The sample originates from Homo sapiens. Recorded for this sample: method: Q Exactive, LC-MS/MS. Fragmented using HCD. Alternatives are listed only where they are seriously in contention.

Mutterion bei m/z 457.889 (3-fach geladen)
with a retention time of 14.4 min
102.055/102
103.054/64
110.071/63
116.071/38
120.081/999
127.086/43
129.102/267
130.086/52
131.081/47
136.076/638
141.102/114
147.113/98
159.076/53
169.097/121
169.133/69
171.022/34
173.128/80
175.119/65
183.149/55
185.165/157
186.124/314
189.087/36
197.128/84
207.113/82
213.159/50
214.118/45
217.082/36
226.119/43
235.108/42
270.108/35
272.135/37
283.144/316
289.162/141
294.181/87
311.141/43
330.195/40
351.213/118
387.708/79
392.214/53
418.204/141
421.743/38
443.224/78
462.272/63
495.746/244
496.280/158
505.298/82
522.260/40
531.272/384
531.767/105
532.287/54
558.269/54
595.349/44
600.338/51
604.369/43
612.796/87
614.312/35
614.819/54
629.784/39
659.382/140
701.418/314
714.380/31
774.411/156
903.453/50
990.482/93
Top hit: FYASEDKLENR
How sure: firm, 99%
PTMs: none; Chemical formula: C60H90N16O21; Share of listed intensity explained: 51%; Protein match: Betaine--homocysteine S-methyltransferase 1 (BHMT, Q93088); Protein positions: 76-86; Taxon: Homo sapiens; Order not shown by the fragments: K7-L8
What each peak is: imm E 102.055, imm F 120.081, int AS-CO 131.081, imm Y 136.076, int AS 159.076, y1 175.119, int SE-CO 189.087, int YA-CO 207.113, int SE 217.082, int YA 235.108, y2-NH3 272.135, a2 283.144, y2 289.162, b2 311.141, y5(2+) 330.195, y6(2+) 387.708, y3 418.204, y7-H2O(2+) 443.224, y8(2+) 495.746, y9-H2O(2+) 522.260, y10(2+) 612.796, y5 659.382, y6 774.411, y7 903.453, y8 990.482